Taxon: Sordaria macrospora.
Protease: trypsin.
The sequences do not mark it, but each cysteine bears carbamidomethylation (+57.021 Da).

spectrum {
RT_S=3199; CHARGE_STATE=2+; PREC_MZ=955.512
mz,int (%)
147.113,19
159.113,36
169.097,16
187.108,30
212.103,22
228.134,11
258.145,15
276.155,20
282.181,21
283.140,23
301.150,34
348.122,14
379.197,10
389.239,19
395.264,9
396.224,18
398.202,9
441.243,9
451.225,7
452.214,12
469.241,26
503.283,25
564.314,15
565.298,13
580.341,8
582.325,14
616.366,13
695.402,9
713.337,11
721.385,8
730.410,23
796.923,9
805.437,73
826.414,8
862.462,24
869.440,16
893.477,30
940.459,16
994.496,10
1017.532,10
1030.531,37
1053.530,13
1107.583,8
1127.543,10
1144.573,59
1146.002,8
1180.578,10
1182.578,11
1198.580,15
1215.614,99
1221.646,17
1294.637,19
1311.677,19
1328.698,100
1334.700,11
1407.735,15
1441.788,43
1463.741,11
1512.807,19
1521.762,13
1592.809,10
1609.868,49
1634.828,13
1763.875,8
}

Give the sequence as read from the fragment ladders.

Neutral mass 1909.009 Da (precursor m/z 955.512, 2+).

The y-ion series, read from the C-terminus, with a start of 19.018 (water plus a proton):
y1 147.113: +128.095 = K
y2 276.155: +129.042 = E
y3 389.239: +113.084 = L/I
y4 503.283: +114.044 = N
y5 616.366: +113.083 = L/I
y6 730.410: +114.044 = N
y7 893.477: +163.067 = Y
y8 1030.531: +137.054 = H
y9 1144.573: +114.042 = N
y10 1215.614: +71.041 = A
y11 1328.698: +113.084 = L/I
y12 1441.788: +113.090 = L/I
y13 1512.807: +71.019 = A
y14 1609.868: +97.061 = P
Going from the last y ion to the whole peptide (MH+): 300.15 = unidentified residues

b series, read from the N-terminus, beginning at a proton (1.007):
b2 187.108: +186.101 = a mass that would fit S + V
b3 301.150: +114.042 = N
b4 398.202: +97.052 = P
b5 469.241: +71.039 = A
b6 582.325: +113.084 = L/I
b7 695.402: +113.077 = L/I
b(n) 1407.735: +712.333 = unidentified residues
b(n) 1521.762: +114.027 = N
Gap between the last b ion and the whole peptide (MH+, less water): 370.24 = unidentified residues

Combined: (186.101 Da)NPALLANHYNLNLEK. These steps give only the mass of each gap. L stands for leucine or isoleucine, which have the same mass.

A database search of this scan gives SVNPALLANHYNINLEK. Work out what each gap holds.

SV accounts for the 186.101 gap (calc. 186.100).
The peptide's calculated mass is 1909.006 Da.

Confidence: near certain
Explained peaks:
147.11 → y1
159.11 → a2
169.10 → b2-H2O
187.11 → b2
212.10 → NP internal
228.13 → NI internal
258.15 → y2-H2O
276.16 → y2
282.18 → PAL internal
283.14 → b3-H2O
301.15 → b3
389.24 → y3
395.26 → PALL internal
396.22 → NPAL internal
398.20 → b4
441.24 → a5
451.23 → b5-H2O
452.21 → b5-NH3
469.24 → b5
503.28 → y4
564.31 → b6-H2O
565.30 → b6-NH3
580.34 → PALLAN internal
582.33 → b6
616.37 → y5
695.40 → b7
721.39 → y12²⁺
730.41 → y6
796.92 → y14-NH3²⁺
805.44 → y14²⁺
862.46 → y15²⁺
893.48 → y7
1030.53 → y8
1127.54 → y9-NH3
1144.57 → y9
1198.58 → y10-NH3
1215.61 → y10
1311.68 → y11-NH3
1328.70 → y11
1407.74 → b13
1441.79 → y12
1512.81 → y13
1521.76 → b14
1609.87 → y14